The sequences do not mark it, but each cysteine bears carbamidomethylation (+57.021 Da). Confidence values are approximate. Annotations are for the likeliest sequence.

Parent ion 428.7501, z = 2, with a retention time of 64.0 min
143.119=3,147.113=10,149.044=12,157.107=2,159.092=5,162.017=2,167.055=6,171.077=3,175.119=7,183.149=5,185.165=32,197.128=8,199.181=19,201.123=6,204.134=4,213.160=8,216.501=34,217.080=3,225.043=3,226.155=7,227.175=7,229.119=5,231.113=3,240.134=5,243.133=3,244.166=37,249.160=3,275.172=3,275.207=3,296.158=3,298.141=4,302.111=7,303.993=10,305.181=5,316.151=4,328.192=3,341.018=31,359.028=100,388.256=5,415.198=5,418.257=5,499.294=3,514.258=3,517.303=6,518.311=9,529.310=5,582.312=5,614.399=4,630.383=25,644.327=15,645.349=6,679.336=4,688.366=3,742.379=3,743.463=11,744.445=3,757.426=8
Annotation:
  147.113 y1 +K
  244.166 y2 +P
  529.310 y4 +WV
  757.426 y6 +LD
  213.160 b2 +VL
  328.192 b3 +D
  514.258 b4 +W
  226.155 y2-H2O
  185.165 a2
  415.198 int LDW
  159.092 imm. W
Likeliest peptide: VLDWVPK - firm, 99%
PTMs: none; Error: +0.2 ppm; Explained intensity: 23%; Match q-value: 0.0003; Protein match: Neuron navigator 1 (NAV1, A0AAA9TZB0)

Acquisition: The specimen is from Bos taurus. The sample: material: testes parenchyma. Enzyme used for proteolysis: trypsin. Spectra from Q Exactive, fragmentation method HCD.